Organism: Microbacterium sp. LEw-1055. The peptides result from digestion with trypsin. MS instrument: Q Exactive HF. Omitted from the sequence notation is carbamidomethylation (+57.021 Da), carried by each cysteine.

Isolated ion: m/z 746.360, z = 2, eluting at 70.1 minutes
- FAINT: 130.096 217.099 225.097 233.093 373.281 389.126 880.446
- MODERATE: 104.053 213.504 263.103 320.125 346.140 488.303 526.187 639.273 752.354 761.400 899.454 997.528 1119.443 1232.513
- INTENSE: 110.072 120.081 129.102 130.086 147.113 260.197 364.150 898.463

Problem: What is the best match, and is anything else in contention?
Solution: FDTMVHSADDILK
Assignment confidence: high, 99%

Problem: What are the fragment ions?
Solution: 104.053 = M immonium; 110.072 = H immonium; 120.081 = F immonium; 129.102 = y1-18; 130.086 = y1-17; 147.113 = y1; 225.097 = internal-HS; 233.093 = internal-TM; 260.197 = y2; 263.103 = b2; 346.140 = b3-18; 364.150 = b3; 373.281 = y3; 488.303 = y4; 761.400 = y7; 880.446 = y8-18; 898.463 = y8; 997.528 = y9; 1119.443 = b10; 1232.513 = b11